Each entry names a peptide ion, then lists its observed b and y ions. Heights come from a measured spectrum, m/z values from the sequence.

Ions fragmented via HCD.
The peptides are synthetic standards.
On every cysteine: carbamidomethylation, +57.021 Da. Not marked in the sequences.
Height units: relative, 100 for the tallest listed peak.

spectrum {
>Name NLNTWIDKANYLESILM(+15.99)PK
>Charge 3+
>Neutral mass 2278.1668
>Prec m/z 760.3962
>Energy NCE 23
228.134=38 b2
244.166=26 y2
342.177=11 b3
391.201=37 y3
443.225=18 b4
504.285=31 y4
585.799=14 b10 2+
617.369=16 y5
667.330=50 b11 2+
704.401=80 y6
723.872=24 b12 2+
769.400=23 y13 2+
788.394=24 b13 2+
825.942=50 y14 2+
831.910=13 b14 2+
833.444=89 y7
918.982=32 y15 2+
946.528=35 y8
969.506=36 y16 2+
1018.512=28 b17 2+
1026.527=100 y17 2+
1109.591=11 y9
1170.590=15 b10
1333.654=16 b11
}

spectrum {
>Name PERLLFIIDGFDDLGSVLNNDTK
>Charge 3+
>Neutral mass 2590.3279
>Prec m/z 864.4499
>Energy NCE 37
147.113=25 y1
227.103=15 b2
248.160=36 y2
363.187=19 y3
378.724=19 b6 2+
383.204=23 b3
435.266=11 b7 2+
477.230=26 y4
496.288=15 b4
549.321=14 b9 2+
591.273=48 y5
609.372=33 b5
704.357=63 y6
756.440=100 b6
803.426=19 y7
869.524=82 b7
890.458=28 y8
947.479=56 y9
982.608=19 b8
1060.563=15 y10
1097.635=42 b9
1154.657=34 b10
1175.590=9 y11
1531.779=13 b13
}

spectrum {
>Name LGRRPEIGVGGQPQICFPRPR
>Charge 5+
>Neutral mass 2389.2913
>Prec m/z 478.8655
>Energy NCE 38
171.113=8 b2
175.119=25 y1
263.166=7 y4 2+
272.172=22 y2
336.701=9 y5 2+
355.209=26 b6 2+
390.878=22 y9 3+
411.751=3 b7 2+
416.716=35 y6 2+
440.262=71 b8 2+
473.258=71 y7 2+
483.315=7 b4
489.796=25 b9 2+
518.307=57 b10 2+
525.326=18 y4
537.287=54 y8 2+
546.817=86 b11 2+
585.814=100 y9 2+
610.847=40 b12 2+
659.373=5 b13 2+
672.394=7 y5
709.410=3 b6
832.425=9 y6
879.516=3 b8
945.509=6 y7
1073.567=3 y8
}

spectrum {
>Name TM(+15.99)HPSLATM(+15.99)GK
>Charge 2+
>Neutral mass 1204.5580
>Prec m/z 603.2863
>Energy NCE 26
147.113=3 y1
204.134=7 y2
249.090=21 b2
351.170=3 y3
386.149=52 b3
410.715=5 y8 2+
452.217=5 y4
479.245=82 y9 2+
523.254=5 y5
530.234=2 b10 2+
552.762=7 y10 2+
570.234=1 b5
636.339=3 y6
683.318=3 b6
723.371=8 y7
754.355=4 b7
820.423=100 y8
855.403=2 b8
957.482=29 y9
1002.438=2 b9
1059.460=2 b10
}